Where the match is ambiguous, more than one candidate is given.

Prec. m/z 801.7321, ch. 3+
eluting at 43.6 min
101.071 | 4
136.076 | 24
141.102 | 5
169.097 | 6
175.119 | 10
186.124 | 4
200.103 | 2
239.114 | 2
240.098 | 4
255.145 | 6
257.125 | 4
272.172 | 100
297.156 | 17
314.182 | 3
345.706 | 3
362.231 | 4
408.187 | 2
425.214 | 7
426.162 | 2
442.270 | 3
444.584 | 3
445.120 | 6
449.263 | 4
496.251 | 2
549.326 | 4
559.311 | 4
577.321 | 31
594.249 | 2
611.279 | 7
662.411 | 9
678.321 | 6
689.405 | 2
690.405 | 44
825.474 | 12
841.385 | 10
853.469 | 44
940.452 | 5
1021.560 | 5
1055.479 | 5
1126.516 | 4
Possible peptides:
1) (itraq8)-GSQLYPAQQADVYYQDPR (confidence 0.99)
Modified residues: an iTRAQ 8-plex tag on the N-terminus; Chemical formula: C100[13C]7H159N28[15N]O34; Calculated monoisotopic mass: 2402.1809 Da; Precursor error: -2.7 ppm; Bond coverage: 13 of 17; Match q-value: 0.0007; Order taken from the database: P6-A7, Y14-D16
Ions assigned:
ion	m/z
imm(Q)	101.071
imm(Y)	136.076
internal PA-CO	141.102
internal PA	169.097
y1	175.119
internal AQ	200.103
y2-NH3	255.145
internal QQ	257.125
y2	272.172
internal PAQ	297.156
b1	362.231
internal PAQQ	425.214
b2	449.263
internal PAQQA	496.251
a3	549.326
b3-H2O	559.311
b3	577.321
internal PAQQAD	611.279
a4	662.411
y5	678.321
b4	690.405
a5	825.474
y6	841.385
b5	853.469
y7	940.452
b7	1021.560
y8	1055.479
y9	1126.516

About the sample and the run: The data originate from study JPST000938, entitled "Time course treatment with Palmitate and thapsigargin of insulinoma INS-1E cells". Material from Rattus rattus was analysed. Recorded for this sample: material: INS-1E insulinoma cells; strain: INS-1E. Protease: trypsin. Tandem mass spectra were obtained on LTQ Orbitrap Velos by means of HCD fragmentation.